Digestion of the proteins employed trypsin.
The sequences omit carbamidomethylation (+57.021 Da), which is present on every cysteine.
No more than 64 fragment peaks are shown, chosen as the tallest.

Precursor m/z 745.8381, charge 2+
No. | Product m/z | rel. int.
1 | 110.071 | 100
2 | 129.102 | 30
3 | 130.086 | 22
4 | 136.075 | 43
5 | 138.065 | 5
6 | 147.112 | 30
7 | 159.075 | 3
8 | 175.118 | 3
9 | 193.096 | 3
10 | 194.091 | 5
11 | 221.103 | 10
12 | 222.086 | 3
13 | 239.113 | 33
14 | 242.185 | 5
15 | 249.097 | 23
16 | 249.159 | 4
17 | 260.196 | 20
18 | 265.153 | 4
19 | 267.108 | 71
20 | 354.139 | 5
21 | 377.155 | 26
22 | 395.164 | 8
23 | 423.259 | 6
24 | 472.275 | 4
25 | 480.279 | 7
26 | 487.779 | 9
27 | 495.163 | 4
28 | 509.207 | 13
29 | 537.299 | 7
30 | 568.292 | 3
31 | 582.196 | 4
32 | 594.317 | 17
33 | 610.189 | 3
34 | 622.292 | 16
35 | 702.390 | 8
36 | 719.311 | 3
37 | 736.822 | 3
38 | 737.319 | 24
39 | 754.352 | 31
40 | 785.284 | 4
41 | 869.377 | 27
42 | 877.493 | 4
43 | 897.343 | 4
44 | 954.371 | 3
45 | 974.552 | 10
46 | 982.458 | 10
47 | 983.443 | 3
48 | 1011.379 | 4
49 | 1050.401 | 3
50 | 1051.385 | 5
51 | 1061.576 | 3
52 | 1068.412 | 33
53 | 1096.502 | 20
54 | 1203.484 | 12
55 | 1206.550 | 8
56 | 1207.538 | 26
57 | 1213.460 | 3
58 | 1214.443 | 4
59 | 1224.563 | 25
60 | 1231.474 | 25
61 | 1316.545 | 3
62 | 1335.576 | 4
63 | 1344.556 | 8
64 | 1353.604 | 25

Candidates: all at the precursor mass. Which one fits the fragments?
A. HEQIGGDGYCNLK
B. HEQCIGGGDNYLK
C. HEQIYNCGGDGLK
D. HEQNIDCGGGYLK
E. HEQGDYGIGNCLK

D, sequence HEQNIDCGGGYLK. b and y ions that find a matching peak: 14 for A, 13 for B, 10 for C, 22 for D and 9 for E.

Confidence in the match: 99%
Fragment ions: 110.071 (imm H); 267.108 (b2); 136.075 (imm Y); 239.113 (a2); 1068.412 (b10); 754.352 (y7); 147.112 (y1); 129.102 (y1-H2O); 869.377 (y8); 377.155 (b3-H2O); 1207.538 (y11-NH3); 1231.474 (b11); 1353.604 (y12); 1224.563 (y11); 737.319 (b6); 249.097 (b2-H2O); 130.086 (y1-NH3); 1096.502 (y10); 260.196 (y2); 594.317 (y6); 622.292 (b5); 509.207 (b4); 1203.484 (a11); 982.458 (y9); 1344.556 (b12); 395.164 (b3); 1206.550 (y11-H2O); 480.279 (y4); 537.299 (y5); 423.259 (y3); 242.185 (y2-H2O); 1051.385 (b10-NH3); 897.343 (b7); 1214.443 (b11-NH3); 954.371 (b8); 736.822 (prec-H2O^2+); 719.311 (b6-H2O); 1213.460 (b11-H2O); 1050.401 (b10-H2O)